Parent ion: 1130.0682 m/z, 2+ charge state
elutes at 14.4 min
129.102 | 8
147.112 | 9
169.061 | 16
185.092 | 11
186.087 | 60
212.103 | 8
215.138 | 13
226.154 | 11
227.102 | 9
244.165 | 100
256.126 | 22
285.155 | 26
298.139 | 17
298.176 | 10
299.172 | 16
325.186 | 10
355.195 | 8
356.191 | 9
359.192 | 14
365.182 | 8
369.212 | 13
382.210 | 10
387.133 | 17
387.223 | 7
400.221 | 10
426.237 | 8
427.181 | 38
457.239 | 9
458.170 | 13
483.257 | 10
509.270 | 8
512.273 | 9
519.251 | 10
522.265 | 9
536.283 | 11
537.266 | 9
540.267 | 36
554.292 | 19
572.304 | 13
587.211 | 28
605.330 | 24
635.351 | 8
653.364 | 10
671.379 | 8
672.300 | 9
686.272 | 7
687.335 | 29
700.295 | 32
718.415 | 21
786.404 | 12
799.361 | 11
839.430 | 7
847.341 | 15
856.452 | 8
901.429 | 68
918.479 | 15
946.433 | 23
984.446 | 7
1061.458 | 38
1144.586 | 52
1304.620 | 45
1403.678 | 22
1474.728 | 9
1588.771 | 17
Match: GQLTTAVNAVC[Carbamidomethyl]PEAELFVDPK (firm)
Calculated monoisotopic mass: 2258.1253 Da
Precursor error: -1.5 ppm
Intensity explained: 64%
Precursor neutral mass: 2258.122 Da
What each peak is: y1 +K = 147.112, y2 +P = 244.165, y3 +D = 359.192, y5 +FV = 605.330, y6 +L = 718.415, y8 +AE = 918.479, y10 +PE = 1144.586, y11 +C[Carbamidomethyl] = 1304.620, y12 +V = 1403.678, y13 +A = 1474.728, y14 +N = 1588.771, b2 +GQ = 186.087, b3 +L = 299.172, b4 +T = 400.221, b6 +TA = 572.304, b7 +V = 671.379, b9 +NA = 856.452, y1-H2O = 129.102, y2-H2O = 226.154, b2-NH3 = 169.061, b4-H2O = 382.210, b5-H2O = 483.257, b6-H2O = 554.292, b7-H2O = 653.364, b9-NH3 = 839.430, LT internal = 215.138, PE internal = 227.102, AVN internal = 285.155, PEA internal = 298.139, AVNA internal = 356.191, C[Carbamidomethyl]PE internal = 387.133, LTTA internal = 387.223, PEAE internal = 427.181, C[Carbamidomethyl]PEA internal = 458.170, PEAEL internal = 540.267, PEAELF internal = 687.335

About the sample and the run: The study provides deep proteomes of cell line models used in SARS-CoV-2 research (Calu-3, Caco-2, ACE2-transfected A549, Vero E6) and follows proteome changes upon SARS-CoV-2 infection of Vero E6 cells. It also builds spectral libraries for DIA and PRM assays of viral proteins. Sample details: material: cells. For digestion, trypsin was used. Recorded on Orbitrap Fusion Lumos.